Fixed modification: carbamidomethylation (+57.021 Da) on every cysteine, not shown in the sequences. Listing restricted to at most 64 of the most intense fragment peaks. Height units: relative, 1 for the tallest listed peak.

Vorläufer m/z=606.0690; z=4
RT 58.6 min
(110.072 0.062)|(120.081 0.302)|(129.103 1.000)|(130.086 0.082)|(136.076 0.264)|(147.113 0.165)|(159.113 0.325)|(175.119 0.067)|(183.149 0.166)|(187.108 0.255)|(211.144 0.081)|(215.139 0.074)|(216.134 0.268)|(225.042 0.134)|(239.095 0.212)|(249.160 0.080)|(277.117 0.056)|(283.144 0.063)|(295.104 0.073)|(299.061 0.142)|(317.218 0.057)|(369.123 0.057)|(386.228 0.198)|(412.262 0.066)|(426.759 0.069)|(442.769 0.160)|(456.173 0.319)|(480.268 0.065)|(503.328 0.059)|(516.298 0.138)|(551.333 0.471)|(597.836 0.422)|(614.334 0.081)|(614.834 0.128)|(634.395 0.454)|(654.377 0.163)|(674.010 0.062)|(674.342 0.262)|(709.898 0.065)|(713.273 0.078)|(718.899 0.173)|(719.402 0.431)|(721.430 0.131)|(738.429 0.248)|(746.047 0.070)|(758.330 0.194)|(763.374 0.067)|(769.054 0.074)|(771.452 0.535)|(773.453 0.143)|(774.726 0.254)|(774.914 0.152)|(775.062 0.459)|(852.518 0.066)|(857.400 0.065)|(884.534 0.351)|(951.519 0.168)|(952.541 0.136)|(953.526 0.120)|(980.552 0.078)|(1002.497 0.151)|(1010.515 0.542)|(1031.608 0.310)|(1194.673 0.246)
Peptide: VSSKPGDADQEIYFIHGLFGIK (firm, 99%)
Calculated mass: 2420.2376 Da
Protein: PI-PLC X domain-containing protein 2 (PLCXD2, Q0VAA5)
Position in protein: 117-138
Measured neutral mass: 2420.247 Da
Fragment matches:
(110.072 0.062) Imm-H|(120.081 0.302) Imm-F|(129.103 1.000) y1-H2O|(130.086 0.082) y1-NH3|(136.076 0.264) Imm-Y|(147.113 0.165) y1|(159.113 0.325) y3++|(175.119 0.067) none|(183.149 0.166) none|(187.108 0.255) b2|(211.144 0.081) none|(215.139 0.074) none|(216.134 0.268) int. SK|(225.042 0.134) none|(239.095 0.212) none|(249.160 0.080) none|(277.117 0.056) none|(283.144 0.063) none|(295.104 0.073) none|(299.061 0.142) none|(317.218 0.057) y3|(369.123 0.057) none|(386.228 0.198) y7++|(412.262 0.066) none|(426.759 0.069) none|(442.769 0.160) y8++|(456.173 0.319) int. PGDAD|(480.268 0.065) none|(503.328 0.059) none|(516.298 0.138) y9++|(551.333 0.471) none|(597.836 0.422) y10++|(614.334 0.081) none|(614.834 0.128) none|(634.395 0.454) y6|(654.377 0.163) y11++|(674.010 0.062) y18+++|(674.342 0.262) none|(709.898 0.065) y12-H2O++|(713.273 0.078) none|(718.899 0.173) y12++|(719.402 0.431) none|(721.430 0.131) none|(738.429 0.248) none|(746.047 0.070) none|(758.330 0.194) none|(763.374 0.067) none|(769.054 0.074) none|(771.452 0.535) y7|(773.453 0.143) none|(774.726 0.254) y21+++|(774.914 0.152) none|(775.062 0.459) y21+++ isotope|(852.518 0.066) none|(857.400 0.065) b9|(884.534 0.351) y8|(951.519 0.168) none|(952.541 0.136) none|(953.526 0.120) none|(980.552 0.078) none|(1002.497 0.151) none|(1010.515 0.542) y18++|(1031.608 0.310) y9|(1194.673 0.246) y10

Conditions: The sample was obtained from Homo sapiens. Digestion protease: trypsin. Fragmentation method: HCD.